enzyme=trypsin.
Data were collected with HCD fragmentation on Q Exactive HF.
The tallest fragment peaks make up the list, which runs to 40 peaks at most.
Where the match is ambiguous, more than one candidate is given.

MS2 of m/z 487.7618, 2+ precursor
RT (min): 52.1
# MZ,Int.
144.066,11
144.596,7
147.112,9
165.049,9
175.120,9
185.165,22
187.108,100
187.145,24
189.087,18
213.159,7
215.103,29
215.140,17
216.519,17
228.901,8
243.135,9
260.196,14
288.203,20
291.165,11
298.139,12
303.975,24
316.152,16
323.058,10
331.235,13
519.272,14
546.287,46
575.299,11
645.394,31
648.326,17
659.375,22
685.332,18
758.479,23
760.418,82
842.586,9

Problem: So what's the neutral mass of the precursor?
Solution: The calculation (m/z − 1.00728) × 2 returns 973.509 Da.

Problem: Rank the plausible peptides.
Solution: DVTIEELR, very high

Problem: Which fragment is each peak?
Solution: y1 at 175.120, a2 at 187.108, internal-TI-CO at 187.145, b2 at 215.103, internal-TI at 215.140, internal-IE at 243.135, y2 at 288.203, b3-H2O at 298.139, b3 at 316.152, y4 at 546.287, y5 at 659.375, y6 at 760.418

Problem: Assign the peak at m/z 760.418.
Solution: The ion at m/z 760.418 is y6, corresponding to the last 6 residues (TIEELR), charge 1+.

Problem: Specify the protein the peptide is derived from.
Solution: NADPH:adrenodoxin oxidoreductase, mitochondrial (fdxr, E7FB58), residues 117 to 124.